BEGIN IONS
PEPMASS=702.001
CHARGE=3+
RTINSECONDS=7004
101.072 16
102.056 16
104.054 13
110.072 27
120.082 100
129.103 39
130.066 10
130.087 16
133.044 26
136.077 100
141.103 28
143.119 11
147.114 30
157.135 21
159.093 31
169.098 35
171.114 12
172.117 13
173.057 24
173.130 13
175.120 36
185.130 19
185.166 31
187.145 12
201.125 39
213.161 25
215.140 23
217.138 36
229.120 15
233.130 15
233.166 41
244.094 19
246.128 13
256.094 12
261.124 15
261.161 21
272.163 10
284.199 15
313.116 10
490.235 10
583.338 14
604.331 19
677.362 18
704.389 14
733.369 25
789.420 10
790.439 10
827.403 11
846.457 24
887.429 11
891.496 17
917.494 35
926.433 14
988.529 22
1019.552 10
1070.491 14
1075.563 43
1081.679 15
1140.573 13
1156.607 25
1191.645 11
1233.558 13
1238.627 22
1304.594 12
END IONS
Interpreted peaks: [(175.120, "y1 +R"), (583.338, "y5"), (827.403, "y7 +ED"), (1070.491, "y9 +NE"), (1233.558, "y10 +Y"), (1304.594, "y11 +A"), (173.057, "b2 +DG"), (244.094, "b3 +A"), (102.056, "imm E"), (110.072, "imm H"), (133.044, "imm C(cam)"), (136.077, "imm Y")]
Proposed sequence: DGAC(cam)IGIIAYNEEDGTLHR
Posterior probability: 90%
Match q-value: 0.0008; Source protein: Succinate dehydrogenase [ubiquinone] flavoprotein subunit, mitochondrial (SDH12, Q5A1E8); Location: 221-239; Taxon: Candida albicans; Observed mass: 2102.981 Da; Order not fixed by the main ion series: D1-G2, C4-I8, N11-E12, E13-D14, G15-H18

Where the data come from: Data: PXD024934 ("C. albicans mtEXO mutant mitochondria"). Source species: Candida albicans. Conditions of this sample: material: isolated mitochondria; extract: FASP trypsin digest. The protease here was trypsin. Run on LTQ Orbitrap Elite, fragmented with HCD.